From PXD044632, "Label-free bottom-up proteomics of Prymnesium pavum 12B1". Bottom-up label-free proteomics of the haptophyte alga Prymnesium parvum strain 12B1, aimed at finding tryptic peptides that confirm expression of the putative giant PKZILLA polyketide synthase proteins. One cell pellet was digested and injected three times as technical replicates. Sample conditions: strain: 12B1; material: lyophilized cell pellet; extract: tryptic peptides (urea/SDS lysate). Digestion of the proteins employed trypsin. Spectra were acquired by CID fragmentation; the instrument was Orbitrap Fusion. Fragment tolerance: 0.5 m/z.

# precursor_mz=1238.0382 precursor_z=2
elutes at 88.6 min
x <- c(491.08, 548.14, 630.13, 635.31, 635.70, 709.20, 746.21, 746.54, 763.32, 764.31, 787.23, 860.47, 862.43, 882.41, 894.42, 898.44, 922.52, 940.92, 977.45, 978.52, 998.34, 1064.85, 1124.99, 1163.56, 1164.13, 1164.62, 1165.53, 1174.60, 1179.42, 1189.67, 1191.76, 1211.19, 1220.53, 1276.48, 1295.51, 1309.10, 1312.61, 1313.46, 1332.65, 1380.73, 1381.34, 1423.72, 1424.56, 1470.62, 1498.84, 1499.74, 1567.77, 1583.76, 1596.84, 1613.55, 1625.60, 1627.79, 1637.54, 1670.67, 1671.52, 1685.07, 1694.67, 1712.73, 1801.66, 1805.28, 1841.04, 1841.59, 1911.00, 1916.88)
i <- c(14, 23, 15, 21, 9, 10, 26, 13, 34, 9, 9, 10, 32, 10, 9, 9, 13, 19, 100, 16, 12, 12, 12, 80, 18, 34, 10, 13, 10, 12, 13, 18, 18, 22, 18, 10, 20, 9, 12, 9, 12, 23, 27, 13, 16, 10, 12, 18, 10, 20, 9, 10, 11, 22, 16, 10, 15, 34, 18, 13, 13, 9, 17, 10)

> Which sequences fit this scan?
ILTSSGDMSC[Carbamidomethyl]M[Oxidation]LWDVQSGSQEK
Estimated confidence: 0.98

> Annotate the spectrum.
548.14  y5
635.31  y6
763.32  y7
764.31  y7 isotope
862.43  y8
977.45  y9
978.52  y9 isotope
1124.99  y20++
1163.56  y10
1276.48  y11
1312.61  b12
1313.46  b12 isotope
1423.72  y12
1470.62  a13
1583.76  y13
1613.55  b14
1670.67  y14
1671.52  y14 isotope
1694.67  b15-H2O
1712.73  b15
1801.66  y15
1916.88  y16

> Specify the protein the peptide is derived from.
Guanine nucleotide-binding protein subunit beta (AB1Y20_002127, A0AB34J882), residues 153 to 174.